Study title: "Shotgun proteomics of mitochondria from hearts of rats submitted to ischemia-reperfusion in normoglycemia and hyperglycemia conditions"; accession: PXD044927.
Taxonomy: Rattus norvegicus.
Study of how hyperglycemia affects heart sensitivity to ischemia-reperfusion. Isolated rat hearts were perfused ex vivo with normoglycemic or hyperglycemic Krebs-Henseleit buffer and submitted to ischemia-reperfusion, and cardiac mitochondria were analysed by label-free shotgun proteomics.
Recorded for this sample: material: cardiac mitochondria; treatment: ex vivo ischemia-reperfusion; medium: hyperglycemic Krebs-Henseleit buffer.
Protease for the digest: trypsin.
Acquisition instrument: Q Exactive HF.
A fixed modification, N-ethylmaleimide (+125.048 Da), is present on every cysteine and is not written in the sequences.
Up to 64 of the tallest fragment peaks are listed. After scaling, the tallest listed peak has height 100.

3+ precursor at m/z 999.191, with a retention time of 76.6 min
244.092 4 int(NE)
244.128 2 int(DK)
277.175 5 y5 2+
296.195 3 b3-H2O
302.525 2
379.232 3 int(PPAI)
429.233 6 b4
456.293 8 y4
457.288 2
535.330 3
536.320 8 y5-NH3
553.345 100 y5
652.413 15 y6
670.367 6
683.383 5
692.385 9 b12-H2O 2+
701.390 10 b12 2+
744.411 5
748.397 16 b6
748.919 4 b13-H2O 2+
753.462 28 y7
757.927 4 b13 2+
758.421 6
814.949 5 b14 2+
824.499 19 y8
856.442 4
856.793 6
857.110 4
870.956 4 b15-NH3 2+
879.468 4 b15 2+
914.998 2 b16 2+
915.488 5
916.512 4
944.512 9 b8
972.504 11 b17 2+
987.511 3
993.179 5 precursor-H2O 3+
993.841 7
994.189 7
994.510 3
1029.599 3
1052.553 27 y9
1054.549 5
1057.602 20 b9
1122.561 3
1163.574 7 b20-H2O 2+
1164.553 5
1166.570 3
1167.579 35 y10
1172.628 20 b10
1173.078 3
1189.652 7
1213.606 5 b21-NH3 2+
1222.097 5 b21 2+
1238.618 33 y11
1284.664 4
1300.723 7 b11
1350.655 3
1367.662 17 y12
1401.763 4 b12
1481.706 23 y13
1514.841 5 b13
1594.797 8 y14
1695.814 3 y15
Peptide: VTLDYRPVIDKTLNEADCATVPPAIR 99%
Molecular formula: C132H215N35O42S
Calculated mass: 2994.5485 Da
Share of listed intensity explained: 82%
Backbone bonds with an ion: 17 of 25
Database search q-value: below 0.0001